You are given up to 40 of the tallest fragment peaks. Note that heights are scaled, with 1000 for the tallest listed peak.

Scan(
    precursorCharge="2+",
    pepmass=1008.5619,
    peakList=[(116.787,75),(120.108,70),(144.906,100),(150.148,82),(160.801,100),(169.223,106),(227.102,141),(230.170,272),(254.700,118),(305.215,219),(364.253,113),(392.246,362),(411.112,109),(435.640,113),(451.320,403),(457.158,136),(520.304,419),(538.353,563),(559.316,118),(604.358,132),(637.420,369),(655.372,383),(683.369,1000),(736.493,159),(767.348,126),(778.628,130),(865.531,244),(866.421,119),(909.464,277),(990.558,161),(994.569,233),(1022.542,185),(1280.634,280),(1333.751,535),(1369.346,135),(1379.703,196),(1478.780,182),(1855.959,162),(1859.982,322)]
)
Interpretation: (tmtpro)-SQYPEIEEVVSK(tmtpro)
Estimated confidence: 0.99
Close rivals: n/a
Mods: a TMTpro tag on the N-terminus and a TMTpro tag on K12
Matched intensity: 70%
Bond coverage: 10 of 11
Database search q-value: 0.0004
Species: Mus musculus
Precursor neutral mass: 2015.109 Da
Stretches of unproven order: P4-E5
Assignments:
227.102 → internal PE
305.215 → intact tag
364.253 → a1
392.246 → b1
451.320 → y1
520.304 → b2
538.353 → y2
637.420 → y3
655.372 → a3
683.369 → b3
736.493 → y4
865.531 → y5
909.464 → b5
994.569 → y6
1022.542 → b6
1280.634 → b8
1333.751 → y9
1379.703 → b9
1478.780 → b10

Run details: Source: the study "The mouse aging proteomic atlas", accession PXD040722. The origin of the sample is Mus musculus. The sample: strain: C57BL/6J; genotype: wild type; mixed in run: ages 6, 15, 24 and 30 months. Digestion protease: trypsin. The experiment used Orbitrap Fusion Lumos as its mass spectrometer.